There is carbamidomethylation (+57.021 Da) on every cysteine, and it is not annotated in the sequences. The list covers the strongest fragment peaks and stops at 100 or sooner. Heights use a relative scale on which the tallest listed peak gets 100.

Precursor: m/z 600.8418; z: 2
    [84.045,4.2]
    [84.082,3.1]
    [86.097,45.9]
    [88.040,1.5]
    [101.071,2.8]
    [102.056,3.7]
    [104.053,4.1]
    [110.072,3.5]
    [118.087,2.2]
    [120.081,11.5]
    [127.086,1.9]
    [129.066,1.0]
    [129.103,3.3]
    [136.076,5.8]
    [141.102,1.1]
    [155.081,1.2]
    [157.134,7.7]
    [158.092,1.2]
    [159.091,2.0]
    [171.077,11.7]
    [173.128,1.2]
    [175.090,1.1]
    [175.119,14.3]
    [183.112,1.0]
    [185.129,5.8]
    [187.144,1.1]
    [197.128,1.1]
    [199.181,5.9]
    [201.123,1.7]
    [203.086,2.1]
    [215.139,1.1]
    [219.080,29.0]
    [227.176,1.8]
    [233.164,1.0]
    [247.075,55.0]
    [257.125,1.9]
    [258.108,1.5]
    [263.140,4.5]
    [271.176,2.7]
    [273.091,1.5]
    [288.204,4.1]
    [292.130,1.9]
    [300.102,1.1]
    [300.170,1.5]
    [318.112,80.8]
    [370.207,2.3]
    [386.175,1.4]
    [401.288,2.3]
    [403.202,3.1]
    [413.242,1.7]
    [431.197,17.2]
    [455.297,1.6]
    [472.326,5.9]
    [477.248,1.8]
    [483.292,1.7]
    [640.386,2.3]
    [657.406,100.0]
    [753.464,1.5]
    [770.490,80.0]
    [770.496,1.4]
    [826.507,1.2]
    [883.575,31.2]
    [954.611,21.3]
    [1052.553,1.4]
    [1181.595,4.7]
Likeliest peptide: DMALIGQALIR
ID confidence: very strong
Mods: none; Formula: C52H93N15O15S; Theoretical neutral mass: 1199.6696 Da; Precursor mass error: -0.5 ppm; Explained intensity: 86%; Backbone bonds with an ion: 8 of 10; Stretches of unproven order: D1-M2, G6-Q7
Ion assignments: 84.045 -> Imm-Q-NH3; 86.097 -> Imm-L/I; 88.040 -> a1; 101.071 -> Imm-Q; 104.053 -> Imm-M; 157.134 -> int(AL-CO); 158.092 -> y1-NH3; 175.090 -> int(MA-CO); 175.119 -> y1; 185.129 -> int(AL); 199.181 -> int(LI-CO); 203.086 -> int(MA); 219.080 -> a2; 227.176 -> int(LI); 247.075 -> b2; 257.125 -> int(GQA); 271.176 -> y2-NH3; 288.204 -> y2; 300.102 -> b3-H2O; 318.112 -> b3; 370.207 -> int(IGQA); 401.288 -> y3; 403.202 -> a4; 431.197 -> b4; 455.297 -> y4-NH3; 472.326 -> y4; 640.386 -> y6-NH3; 657.406 -> y6; 753.464 -> y7-NH3; 770.490 -> y7; 883.575 -> y8; 954.611 -> y9

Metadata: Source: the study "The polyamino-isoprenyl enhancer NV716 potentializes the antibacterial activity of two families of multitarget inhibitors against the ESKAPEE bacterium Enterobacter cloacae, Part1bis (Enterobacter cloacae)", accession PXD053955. In terms of species, the sample is from Enterobacter cloacae. Conditions of this sample: strain: ATCC 23355; material: cell lysate; extract: streptavidin enrichment of click-labelled proteins. Proteins were digested with trypsin. The spectra were recorded on Q Exactive Plus. Fragment m/z values are singly charged equivalents where a charge could be assigned, and as recorded otherwise.